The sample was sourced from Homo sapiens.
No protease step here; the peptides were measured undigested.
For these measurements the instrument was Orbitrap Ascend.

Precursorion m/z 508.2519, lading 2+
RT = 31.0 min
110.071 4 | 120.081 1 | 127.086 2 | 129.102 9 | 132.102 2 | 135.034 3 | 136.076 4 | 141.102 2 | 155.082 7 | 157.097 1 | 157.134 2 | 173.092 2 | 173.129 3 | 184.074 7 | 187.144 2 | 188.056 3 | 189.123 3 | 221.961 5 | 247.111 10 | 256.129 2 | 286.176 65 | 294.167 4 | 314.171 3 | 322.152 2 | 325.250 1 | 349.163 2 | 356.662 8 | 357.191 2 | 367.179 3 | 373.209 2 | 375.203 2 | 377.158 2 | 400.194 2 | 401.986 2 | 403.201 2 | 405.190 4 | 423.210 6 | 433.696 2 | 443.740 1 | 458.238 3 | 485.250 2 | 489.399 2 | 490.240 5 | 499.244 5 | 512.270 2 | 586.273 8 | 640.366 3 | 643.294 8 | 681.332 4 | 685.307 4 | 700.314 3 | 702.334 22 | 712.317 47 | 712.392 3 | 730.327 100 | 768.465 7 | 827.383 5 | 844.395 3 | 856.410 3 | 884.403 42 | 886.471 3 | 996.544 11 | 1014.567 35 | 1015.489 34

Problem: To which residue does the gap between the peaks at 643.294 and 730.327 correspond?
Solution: Peak-to-peak difference 87.033; matches serine (S), residue mass 87.032.

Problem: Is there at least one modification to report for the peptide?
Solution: No, nothing to report.

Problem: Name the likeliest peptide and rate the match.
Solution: RHEYGSPGI (0.99)

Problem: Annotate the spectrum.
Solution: immonium H (110.071), PG-28 internal (127.086), y1 (132.102), immonium Y (136.076), PG internal (155.082), y2 (189.123), y3 (286.176), b2 (294.167), b5^2+ (322.152), b6-18^2+ (356.662), y4 (373.209), b7-18^2+ (405.190), b3 (423.210), b8-18^2+ (433.696), prec-18^2+ (499.244), b4 (586.273), b5 (643.294), a6 (702.334), b6-18 (712.317), b6 (730.327), b7 (827.383), a8 (856.410), b8 (884.403)

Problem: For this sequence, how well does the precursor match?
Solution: A theoretical m/z of 508.2514 puts the error at +0.9 ppm.

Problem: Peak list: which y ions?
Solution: y1, y2, y3 and y4.

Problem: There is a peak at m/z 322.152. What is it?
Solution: The peak at m/z 322.152 comes from b5^2+, that is, the first 5 residues (RHEYG), charge 2+.

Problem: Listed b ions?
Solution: b2, b3, b4, b5, b6, b7 and b8.